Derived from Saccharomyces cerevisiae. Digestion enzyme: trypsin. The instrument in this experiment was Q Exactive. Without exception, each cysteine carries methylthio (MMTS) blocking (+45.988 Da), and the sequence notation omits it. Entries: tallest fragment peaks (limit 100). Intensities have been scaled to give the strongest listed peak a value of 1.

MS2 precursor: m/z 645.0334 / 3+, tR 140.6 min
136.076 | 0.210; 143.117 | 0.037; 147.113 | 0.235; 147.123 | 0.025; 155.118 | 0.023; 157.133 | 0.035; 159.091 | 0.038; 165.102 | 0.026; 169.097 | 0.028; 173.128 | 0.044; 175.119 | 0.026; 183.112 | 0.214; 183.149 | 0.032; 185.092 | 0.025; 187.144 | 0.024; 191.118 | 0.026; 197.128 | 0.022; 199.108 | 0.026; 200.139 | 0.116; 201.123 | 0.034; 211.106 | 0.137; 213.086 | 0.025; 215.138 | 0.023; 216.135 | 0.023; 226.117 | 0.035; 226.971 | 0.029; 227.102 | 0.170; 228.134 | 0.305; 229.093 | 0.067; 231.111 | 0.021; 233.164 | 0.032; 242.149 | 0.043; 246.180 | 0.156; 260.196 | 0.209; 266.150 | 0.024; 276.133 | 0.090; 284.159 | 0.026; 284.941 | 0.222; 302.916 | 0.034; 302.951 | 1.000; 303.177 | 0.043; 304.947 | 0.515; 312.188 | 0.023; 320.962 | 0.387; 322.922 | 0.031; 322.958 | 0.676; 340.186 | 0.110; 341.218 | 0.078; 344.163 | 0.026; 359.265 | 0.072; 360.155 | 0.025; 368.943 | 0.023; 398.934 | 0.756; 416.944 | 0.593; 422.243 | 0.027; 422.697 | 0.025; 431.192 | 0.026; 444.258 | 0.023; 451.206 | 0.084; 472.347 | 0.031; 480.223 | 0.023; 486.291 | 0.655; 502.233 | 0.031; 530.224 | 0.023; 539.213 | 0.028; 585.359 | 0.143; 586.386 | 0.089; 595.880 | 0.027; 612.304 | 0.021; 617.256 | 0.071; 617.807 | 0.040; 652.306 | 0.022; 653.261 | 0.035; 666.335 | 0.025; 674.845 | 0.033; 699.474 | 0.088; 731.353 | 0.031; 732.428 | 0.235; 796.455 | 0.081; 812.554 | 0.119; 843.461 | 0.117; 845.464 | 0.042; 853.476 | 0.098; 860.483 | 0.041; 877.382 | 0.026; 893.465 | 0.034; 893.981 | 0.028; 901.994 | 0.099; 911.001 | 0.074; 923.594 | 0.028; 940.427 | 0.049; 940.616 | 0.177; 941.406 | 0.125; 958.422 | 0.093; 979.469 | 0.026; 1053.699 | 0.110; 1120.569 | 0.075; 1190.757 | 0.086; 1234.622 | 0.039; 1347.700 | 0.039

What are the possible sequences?
1. LNNGTNEHIQLLNLLVK, 99%

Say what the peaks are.
147.11 = y1; 246.18 = y2; 359.27 = y3; 472.35 = y4; 586.39 = y5; 699.47 = y6; 812.55 = y7; 940.62 = y8; 1053.70 = y9; 1190.76 = y10; 595.88 = y10++; 796.46 = y14++; 853.48 = y15++; 228.13 = b2; 1234.62 = b11; 617.81 = b11++; 1347.70 = b12; 893.98 = b16++; 923.59 = y8-NH3; 901.99 = y16-NH3++; 211.11 = b2-NH3; 200.14 = a2; 341.22 = int LLN